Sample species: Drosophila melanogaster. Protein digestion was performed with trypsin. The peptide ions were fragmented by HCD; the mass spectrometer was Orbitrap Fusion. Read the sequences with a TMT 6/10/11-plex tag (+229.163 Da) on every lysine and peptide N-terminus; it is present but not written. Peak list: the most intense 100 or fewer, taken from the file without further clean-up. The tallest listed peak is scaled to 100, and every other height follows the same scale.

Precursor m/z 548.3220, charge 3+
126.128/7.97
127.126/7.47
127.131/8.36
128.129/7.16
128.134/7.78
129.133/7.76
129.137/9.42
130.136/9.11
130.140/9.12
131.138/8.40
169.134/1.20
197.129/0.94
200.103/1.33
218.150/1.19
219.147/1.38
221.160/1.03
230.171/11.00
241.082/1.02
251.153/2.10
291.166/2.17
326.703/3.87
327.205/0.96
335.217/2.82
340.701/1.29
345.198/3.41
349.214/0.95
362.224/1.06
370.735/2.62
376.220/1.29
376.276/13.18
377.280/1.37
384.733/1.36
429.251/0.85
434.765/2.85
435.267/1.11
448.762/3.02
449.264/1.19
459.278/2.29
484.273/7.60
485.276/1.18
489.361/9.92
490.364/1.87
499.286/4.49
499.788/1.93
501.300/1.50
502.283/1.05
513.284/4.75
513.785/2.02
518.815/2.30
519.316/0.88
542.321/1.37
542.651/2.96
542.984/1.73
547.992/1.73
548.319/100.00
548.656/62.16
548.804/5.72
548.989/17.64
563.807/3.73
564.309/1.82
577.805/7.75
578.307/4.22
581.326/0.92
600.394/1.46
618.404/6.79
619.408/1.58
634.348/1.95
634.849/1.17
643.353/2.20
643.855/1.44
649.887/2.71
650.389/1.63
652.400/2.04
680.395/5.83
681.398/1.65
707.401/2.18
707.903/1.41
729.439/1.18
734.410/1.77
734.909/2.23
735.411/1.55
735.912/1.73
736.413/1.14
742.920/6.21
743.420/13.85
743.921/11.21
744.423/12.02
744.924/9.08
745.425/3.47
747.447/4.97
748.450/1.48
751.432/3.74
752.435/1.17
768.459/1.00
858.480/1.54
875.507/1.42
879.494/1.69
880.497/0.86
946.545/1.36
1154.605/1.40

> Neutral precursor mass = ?
It is 1641.944 Da, since (m/z − 1.00728) × 3 gives that value.

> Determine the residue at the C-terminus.
Lysine, i.e. K.

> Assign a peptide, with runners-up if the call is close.
#1 DRPVAQEELK: secure

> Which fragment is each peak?
376.276,y1
230.171,intact tag
489.361,y2
129.137,reporter
130.140,reporter
130.136,reporter
131.138,reporter
127.131,reporter
126.128,reporter
128.134,reporter
129.133,reporter
577.805,b8(2+)
484.273,b2-17
127.126,reporter
128.129,reporter
618.404,y3
680.395,b4-17
747.447,y4
513.284,b7(2+)
578.307,b8(2+) isotope
751.432,b5-17
345.198,b1
448.762,b6(2+)
542.651,precursor-17(3+)
649.887,y9(2+)
291.166,b3-17(2+)
251.153,b2(2+)
513.785,b7(2+) isotope
634.348,b9(2+)
490.364,y2 isotope
542.984,precursor-17(3+) isotope
879.494,b6-17
681.398,b4-17 isotope
650.389,y9(2+) isotope
619.408,y3 isotope
858.480,y5-17
501.300,b2
748.450,y4 isotope
600.394,y3-18
875.507,y5
1154.605,b8
377.280,y1 isotope
542.321,precursor-18(3+)
384.733,b5(2+)
946.545,y6
200.103,internal-AQ
340.701,b4-17(2+)
376.220,b5-17(2+)
169.134,internal-PV-28
449.264,b6(2+) isotope
485.276,b2-17 isotope
729.439,y4-18
752.435,b5-17 isotope
634.849,b9(2+) isotope
768.459,b5
349.214,b4(2+)
197.129,internal-PV
581.326,b3-17
880.497,b6-17 isotope
429.251,y5-18(2+)

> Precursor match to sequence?
-0.8 ppm, based on a calculated m/z of 548.3225.

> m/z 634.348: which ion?
m/z 634.348, ion b9(2+), the first 9 residues (DRPVAQEEL), charge 2+.

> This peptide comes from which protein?
RE66124p (CG13657, Q8SZQ8), residues 157 to 166.